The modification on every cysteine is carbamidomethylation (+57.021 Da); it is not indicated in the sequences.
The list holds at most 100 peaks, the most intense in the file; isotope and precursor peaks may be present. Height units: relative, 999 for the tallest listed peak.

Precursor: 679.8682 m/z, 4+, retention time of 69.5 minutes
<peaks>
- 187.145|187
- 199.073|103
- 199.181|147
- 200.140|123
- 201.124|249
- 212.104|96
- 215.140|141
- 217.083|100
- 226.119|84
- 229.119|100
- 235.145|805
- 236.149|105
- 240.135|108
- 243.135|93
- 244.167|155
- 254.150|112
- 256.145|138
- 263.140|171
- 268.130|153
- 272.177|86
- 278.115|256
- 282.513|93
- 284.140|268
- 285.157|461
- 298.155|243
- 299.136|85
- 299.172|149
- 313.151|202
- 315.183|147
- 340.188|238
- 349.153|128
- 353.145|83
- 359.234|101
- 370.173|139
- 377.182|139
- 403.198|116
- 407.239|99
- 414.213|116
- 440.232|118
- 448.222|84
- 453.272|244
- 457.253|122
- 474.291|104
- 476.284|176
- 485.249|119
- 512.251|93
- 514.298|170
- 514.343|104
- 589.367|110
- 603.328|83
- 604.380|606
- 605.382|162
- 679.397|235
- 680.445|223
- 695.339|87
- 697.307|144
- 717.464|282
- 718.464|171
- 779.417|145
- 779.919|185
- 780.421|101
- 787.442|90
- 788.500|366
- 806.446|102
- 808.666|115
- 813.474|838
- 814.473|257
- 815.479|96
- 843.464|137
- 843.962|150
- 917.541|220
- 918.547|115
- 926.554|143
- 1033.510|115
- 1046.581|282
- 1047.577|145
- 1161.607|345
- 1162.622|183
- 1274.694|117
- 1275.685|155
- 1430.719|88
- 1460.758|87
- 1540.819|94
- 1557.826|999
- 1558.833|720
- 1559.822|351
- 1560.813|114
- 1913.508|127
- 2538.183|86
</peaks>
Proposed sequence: VYNAVANLWKPWLDEEAISTLRK
Match probability: 0.99
Modifications: none; Precursor mass error: +1.9 ppm; Matched intensity: 48%; Cleavages seen: 13 of 22; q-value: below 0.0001; Protein: Cyclic GMP-AMP phosphodiesterase SMPDL3A (SMPDL3A, Q92484); Protein's organism: Homo sapiens; Observed mass: 2715.444 Da
Peak annotations:
m/z 604.380: y5
m/z 717.464: y6
m/z 359.234: y6²⁺
m/z 788.500: y7
m/z 917.541: y8
m/z 1046.581: y9
m/z 1161.607: y10
m/z 1274.694: y11
m/z 1460.758: y12
m/z 1557.826: y13
m/z 779.417: y13²⁺
m/z 843.464: y14²⁺
m/z 263.140: b2
m/z 377.182: b3
m/z 448.222: b4
m/z 200.140: y3-NH3²⁺
m/z 1540.819: y13-NH3
m/z 235.145: a2
m/z 285.157: internal NAV
m/z 299.172: internal ANL
m/z 349.153: internal YNA
m/z 414.213: internal NLW
m/z 485.249: internal ANLW
m/z 512.251: internal PWLD
m/z 236.149: a2 13C
m/z 605.382: y5 13C
m/z 718.464: y6 13C
m/z 779.919: y13²⁺ 13C
m/z 780.421: y13²⁺ 13C2
m/z 843.962: y14²⁺ 13C
m/z 918.547: y8 13C
m/z 1047.577: y9 13C
m/z 1558.833: y13 13C

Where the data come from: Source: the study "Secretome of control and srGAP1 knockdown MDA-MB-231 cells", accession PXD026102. The sample derives from Homo sapiens. Sample conditions: strain: MDA-MB-231; material: conditioned medium (secretome); health: breast cancer; time: 48 h conditioning. Enzymatic digestion was performed using trypsin. The mass spectrometer used for acquisition was Q Exactive HF.